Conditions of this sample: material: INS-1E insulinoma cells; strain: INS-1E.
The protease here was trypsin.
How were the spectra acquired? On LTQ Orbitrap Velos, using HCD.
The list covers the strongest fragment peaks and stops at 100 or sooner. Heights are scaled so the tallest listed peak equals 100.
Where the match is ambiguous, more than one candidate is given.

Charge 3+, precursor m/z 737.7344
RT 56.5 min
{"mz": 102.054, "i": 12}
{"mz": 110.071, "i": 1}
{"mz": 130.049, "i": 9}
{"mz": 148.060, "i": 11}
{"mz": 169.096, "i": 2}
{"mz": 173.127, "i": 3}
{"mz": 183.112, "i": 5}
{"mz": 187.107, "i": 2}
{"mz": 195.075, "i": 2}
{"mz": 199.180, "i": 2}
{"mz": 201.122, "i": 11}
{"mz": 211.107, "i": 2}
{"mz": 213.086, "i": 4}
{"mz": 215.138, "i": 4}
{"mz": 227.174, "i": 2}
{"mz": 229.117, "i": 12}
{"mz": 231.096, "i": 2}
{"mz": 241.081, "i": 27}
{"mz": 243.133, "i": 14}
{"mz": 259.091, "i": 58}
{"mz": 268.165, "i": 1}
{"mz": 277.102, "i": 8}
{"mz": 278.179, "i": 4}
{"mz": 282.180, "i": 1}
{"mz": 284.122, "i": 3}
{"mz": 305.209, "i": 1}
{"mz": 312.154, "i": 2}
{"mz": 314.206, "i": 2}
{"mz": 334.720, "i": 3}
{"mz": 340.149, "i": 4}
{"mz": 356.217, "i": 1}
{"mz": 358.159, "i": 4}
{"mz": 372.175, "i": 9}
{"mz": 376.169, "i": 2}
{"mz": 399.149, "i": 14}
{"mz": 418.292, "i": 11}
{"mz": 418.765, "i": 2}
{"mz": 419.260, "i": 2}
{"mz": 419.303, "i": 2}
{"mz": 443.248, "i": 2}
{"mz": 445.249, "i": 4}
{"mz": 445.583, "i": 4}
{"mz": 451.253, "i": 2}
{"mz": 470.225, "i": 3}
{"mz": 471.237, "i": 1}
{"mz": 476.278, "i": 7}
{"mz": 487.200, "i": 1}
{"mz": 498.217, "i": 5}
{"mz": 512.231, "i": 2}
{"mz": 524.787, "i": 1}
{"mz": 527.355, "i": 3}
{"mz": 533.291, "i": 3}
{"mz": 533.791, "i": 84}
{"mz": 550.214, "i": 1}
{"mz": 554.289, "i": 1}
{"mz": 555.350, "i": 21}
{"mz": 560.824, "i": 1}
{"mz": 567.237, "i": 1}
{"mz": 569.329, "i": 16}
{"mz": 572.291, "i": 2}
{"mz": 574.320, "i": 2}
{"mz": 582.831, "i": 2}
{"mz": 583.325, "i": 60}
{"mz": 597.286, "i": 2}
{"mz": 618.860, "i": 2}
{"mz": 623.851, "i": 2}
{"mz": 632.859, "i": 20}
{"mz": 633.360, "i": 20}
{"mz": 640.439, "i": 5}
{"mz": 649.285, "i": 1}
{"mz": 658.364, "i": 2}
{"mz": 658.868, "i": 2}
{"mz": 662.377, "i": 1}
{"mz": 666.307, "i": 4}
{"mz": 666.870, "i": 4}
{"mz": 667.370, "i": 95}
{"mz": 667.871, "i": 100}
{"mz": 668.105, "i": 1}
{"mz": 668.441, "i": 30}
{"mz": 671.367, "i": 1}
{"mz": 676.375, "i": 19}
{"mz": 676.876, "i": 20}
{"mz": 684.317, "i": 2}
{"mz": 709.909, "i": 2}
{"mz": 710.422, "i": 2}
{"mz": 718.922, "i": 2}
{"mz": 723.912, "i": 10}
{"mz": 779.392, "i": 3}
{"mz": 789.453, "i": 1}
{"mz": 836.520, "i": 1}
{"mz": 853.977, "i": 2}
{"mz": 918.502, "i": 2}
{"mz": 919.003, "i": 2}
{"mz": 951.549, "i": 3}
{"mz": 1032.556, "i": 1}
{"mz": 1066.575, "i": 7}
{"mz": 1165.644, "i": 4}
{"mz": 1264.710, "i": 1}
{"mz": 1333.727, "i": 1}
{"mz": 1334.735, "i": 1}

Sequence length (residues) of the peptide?
17 residues.

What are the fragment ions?
y1 +E	148.060
y2 +E	277.102
y3 +V	376.169
b1 +(+304.21)-L	418.292
b2 +H	555.350
b2²⁺	278.179
b3 +L	668.441
b3²⁺	334.720
b5 +PA	836.520
b5²⁺	418.765
b6 +D	951.549
b6²⁺	476.278
b7 +D	1066.575
b7²⁺	533.791
b8 +V	1165.644
b8²⁺	583.325
b9 +V	1264.710
b9²⁺	632.859
b10²⁺ +S	676.375
b12²⁺ +II	789.453
b13²⁺ +E	853.977
b14²⁺ +E	918.502
b16²⁺ +VE	1032.556
y1-H2O	130.049
y2-H2O	259.091
y3-H2O	358.159
y4-H2O	487.200
b7-H2O²⁺	524.787
b8-H2O²⁺	574.320
b9-H2O²⁺	623.851
b10-H2O	1333.727
b10-H2O²⁺	667.370
b11-H2O²⁺	723.912
a2	527.355
a3	640.439
PA internal	169.096
SI-CO internal	173.127
SI-H2O internal	183.112
VS internal	187.107
II-CO internal	199.180
SI internal	201.122
EV-H2O internal	211.107
IE-CO internal	215.138
II internal	227.174
EV internal	229.117
IE internal	243.133
LPA internal	282.180
PAD internal	284.122
SII internal	314.206
IIE internal	356.217
IEE internal	372.175
PADD internal	399.149
SIIE internal	443.248
IEEV internal	471.237
PADDV internal	498.217
PADDVV internal	597.286
immonium E	102.054
immonium H	110.071
cleaved tag	305.209
b5²⁺ isotope	419.260
b1 isotope	419.303
b9²⁺ isotope	633.360
b10-H2O²⁺ isotope	667.871
b10²⁺ isotope	676.876
b14²⁺ isotope	919.003
b10-H2O isotope	1334.735

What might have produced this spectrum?
(+304.21)-LHLPADDVVSIIEEVEE
Assignment confidence: very likely
Alternatives: none close